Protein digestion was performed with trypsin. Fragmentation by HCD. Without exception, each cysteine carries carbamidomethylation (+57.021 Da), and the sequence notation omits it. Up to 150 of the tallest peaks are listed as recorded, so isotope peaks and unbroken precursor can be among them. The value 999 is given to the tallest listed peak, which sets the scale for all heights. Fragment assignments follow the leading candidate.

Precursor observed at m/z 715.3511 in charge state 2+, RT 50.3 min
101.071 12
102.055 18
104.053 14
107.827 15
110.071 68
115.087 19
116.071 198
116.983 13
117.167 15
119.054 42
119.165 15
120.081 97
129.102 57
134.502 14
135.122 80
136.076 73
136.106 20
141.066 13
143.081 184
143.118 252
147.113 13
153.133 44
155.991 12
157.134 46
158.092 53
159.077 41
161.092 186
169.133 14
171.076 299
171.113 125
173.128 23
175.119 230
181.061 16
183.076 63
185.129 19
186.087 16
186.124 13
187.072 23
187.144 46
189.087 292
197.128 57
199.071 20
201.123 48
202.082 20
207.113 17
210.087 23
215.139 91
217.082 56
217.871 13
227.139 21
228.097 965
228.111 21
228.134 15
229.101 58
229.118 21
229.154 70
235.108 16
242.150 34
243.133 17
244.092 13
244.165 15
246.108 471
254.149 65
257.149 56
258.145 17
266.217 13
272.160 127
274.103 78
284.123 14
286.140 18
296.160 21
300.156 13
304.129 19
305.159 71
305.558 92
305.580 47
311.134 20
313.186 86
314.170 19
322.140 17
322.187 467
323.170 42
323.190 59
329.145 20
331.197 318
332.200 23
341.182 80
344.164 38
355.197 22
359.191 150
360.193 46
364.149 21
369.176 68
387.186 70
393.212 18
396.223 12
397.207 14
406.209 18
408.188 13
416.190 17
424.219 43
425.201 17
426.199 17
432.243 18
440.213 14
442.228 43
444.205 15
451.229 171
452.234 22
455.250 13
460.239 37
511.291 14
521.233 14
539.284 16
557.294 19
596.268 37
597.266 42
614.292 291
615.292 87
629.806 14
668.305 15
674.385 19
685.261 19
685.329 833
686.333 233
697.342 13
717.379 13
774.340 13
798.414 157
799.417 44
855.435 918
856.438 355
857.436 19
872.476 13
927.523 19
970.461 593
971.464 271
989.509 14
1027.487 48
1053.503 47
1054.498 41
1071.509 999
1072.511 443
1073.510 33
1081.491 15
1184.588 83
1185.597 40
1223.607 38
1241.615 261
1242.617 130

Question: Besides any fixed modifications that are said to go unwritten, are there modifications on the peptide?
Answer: Negative.

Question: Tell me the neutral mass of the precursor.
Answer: 1428.688 Da, from (m/z − 1.00728) × 2.

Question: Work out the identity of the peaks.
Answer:
175.119 → y(1)
322.187 → y(2)
451.229 → y(3)
614.292 → y(4)
685.329 → y(5)
798.414 → y(6)
855.435 → y(7)
970.461 → y(8)
1071.509 → y(9)
1184.588 → y(10)
1241.615 → y(11)
189.087 → b(2)
246.108 → b(3)
359.191 → b(4)
460.239 → b(5)
158.092 → y(1)-NH3
305.159 → y(2)-NH3
597.266 → y(4)-NH3
668.305 → y(5)-NH3
1053.503 → y(9)-H2O
1223.607 → y(11)-H2O
171.076 → b(2)-H2O
228.097 → b(3)-H2O
341.182 → b(4)-H2O
442.228 → b(5)-H2O
161.092 → a(2)
331.197 → a(4)
432.243 → a(5)
141.066 → int(TG-H2O)
143.118 → int(GL-CO)
157.134 → int(IA-CO)
159.077 → int(TG)
171.113 → int(GL)
185.129 → int(IA)
187.144 → int(LT-CO)
197.128 → int(LT-H2O)
199.071 → int(TD-H2O)
207.113 → int(AY-CO)
215.139 → int(LT)
217.082 → int(TD)
235.108 → int(AY)
242.150 → int(GIA)
254.149 → int(TGL-H2O)
272.160 → int(TGL)
274.103 → int(TDG)
286.140 → int(DGI)
364.149 → int(AYE)
387.186 → int(GLTD)
102.055 → imm E
120.081 → imm F
136.076 → imm Y
229.101 → b(3)-H2O iso1
323.190 → y(2) iso1
332.200 → a(4) iso1
360.193 → b(4) iso1
452.234 → y(3) iso1
615.292 → y(4) iso1
686.333 → y(5) iso1
799.417 → y(6) iso1
856.438 → y(7) iso1
857.436 → y(7) iso2
971.464 → y(8) iso1
1054.498 → y(9)-H2O iso1
1072.511 → y(9) iso1
1073.510 → y(9) iso2
1185.597 → y(10) iso1
1242.617 → y(11) iso1

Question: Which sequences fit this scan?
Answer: {"STGLTDGIAYEFR": 0.99}

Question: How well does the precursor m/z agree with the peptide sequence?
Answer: Error in ppm: -0.6 (calculated m/z 715.3515).